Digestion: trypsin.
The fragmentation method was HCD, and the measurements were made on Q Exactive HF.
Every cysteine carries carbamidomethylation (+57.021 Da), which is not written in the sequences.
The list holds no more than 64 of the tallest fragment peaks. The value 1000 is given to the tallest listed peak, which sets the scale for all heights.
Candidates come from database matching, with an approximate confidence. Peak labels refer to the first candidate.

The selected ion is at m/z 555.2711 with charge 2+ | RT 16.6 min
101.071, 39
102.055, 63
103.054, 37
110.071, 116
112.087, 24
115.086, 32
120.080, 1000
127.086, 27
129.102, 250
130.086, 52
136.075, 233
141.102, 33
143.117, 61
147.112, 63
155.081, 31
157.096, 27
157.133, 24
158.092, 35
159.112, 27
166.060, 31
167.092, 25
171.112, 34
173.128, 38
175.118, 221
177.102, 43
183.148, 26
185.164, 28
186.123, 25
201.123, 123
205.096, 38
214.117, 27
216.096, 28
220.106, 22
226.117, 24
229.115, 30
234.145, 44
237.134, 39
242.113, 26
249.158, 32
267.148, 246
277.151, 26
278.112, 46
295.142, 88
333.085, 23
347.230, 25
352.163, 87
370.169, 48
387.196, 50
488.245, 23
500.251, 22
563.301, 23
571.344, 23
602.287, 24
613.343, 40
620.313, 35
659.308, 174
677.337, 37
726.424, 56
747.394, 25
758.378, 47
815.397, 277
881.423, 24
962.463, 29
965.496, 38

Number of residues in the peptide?
10 residues.

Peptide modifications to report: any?
The answer is no.

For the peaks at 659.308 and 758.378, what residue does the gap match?
The step is 99.070; valine (V) has residue mass 99.068 and matches it.

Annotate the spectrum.
Imm-F (120.080) | y8 (815.397) | int. GV-CO (129.102) | a2 (267.148) | y1 (175.118) | y6 (659.308) | b2 (295.142) | b3 (352.163) | y3 (387.196) | y3-NH3 (370.169) | y7 (758.378) | int. FG-CO (177.102) | int. FG (205.096) | y1-NH3 (158.092) | y9 (962.463) | int. NT (216.096) | int. GVG (214.117) | int. GV (157.096) | Imm-R-NH3 (112.087) | y5 (602.287) | y4 (488.245)

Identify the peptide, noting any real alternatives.
FFGVGNTPDR
Match confidence: 0.99
Other candidates: n/a

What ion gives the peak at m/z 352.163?
The peak at m/z 352.163 belongs to b3, i.e. the first 3 residues (FFG), charge 1+.